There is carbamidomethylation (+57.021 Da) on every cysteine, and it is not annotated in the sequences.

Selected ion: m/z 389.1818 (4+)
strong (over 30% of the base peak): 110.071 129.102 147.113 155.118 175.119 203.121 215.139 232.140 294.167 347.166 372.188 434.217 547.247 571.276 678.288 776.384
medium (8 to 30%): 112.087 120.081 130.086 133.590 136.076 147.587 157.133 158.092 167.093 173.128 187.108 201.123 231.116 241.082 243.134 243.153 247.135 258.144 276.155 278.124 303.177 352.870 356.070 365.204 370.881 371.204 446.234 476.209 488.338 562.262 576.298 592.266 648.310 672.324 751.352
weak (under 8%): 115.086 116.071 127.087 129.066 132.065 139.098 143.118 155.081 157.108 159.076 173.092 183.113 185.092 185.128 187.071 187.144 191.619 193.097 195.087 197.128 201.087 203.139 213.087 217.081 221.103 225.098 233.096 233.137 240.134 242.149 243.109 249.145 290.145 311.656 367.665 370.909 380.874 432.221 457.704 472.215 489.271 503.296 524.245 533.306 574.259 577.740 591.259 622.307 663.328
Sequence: RHAQEEMTHMQR
Assignment confidence: high, 99%
Modified residues: none | Molecular formula: C61H100N24O20S2 | Monoisotopic mass: 1552.6987 Da | Explained intensity: 26% | Cleavages seen: 10 of 11 | Residues whose order the peaks leave open: R1-H2
Labelled peaks:
110.071,imm H
112.087,imm R-17
147.587,b2(2+)
157.108,y1-18
158.092,y1-17
175.119,y1
247.135,b4(2+)
276.155,b2-18
294.167,b2
303.177,y2
311.656,b5(2+)
365.204,b3
367.665,b6-17(2+)
434.217,y3
457.704,y7-18(2+)
571.276,y4
622.307,b5
672.324,y5
751.352,b6

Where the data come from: Proteins were cut into peptides with trypsin. Instrument = Orbitrap Fusion Lumos. Peaks come from MaxQuant's processed lists, in which most multiply charged fragments are given as 1+.